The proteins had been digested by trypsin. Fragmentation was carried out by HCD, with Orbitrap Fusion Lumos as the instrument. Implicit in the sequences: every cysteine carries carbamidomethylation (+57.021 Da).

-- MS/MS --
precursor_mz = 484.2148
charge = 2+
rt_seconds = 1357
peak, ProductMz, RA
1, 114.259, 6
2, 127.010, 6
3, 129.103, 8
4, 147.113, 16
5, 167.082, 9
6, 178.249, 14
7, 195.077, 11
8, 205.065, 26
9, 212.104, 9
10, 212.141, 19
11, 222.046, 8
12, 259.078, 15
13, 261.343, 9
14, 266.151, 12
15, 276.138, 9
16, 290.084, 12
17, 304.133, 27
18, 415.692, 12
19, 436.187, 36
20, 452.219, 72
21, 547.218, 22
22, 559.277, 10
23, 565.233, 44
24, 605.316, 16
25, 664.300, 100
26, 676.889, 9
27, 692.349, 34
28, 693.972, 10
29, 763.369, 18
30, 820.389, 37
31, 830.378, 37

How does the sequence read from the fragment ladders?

The precursor's neutral mass is 966.415 Da, given m/z 484.2148 and charge 2+.

y series | from C-terminus | start H2O + H+ (19.018):
y1 147.113: +128.095 = K
y3 436.187: +289.074 = tentatively C(+57.02) + E, order unknown
y4 565.233: +129.046 = E
y5 664.300: +99.067 = V
y6 763.369: +99.069 = V
y7 820.389: +57.020 = G
Taking the last y ion from MH+ leaves 147.03 = M(+15.99)

Beginning at a proton (1.007), read the b ions from the N-terminus:
b2 205.065: +204.058 = tentatively G + M(+15.99), order unknown
b3 304.133: +99.068 = V

Result: M(ox)GVVE<289.074>K, incomplete where a mass is shown.

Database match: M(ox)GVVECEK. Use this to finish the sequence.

C(cam)E weighs 289.073, for the gap of 289.074.
The peptide's calculated mass is 966.415 Da.

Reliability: 99%
Marked peaks:
  664.300 y5+
  452.219 precursor-CH4SO++
  565.233 y4+
  820.389 y7+
  436.187 y3+
  304.133 b3+
  205.065 b2+
  547.218 y4-H2O+
  763.369 y6+
  147.113 y1+
  276.138 a3+
  129.103 y1-H2O+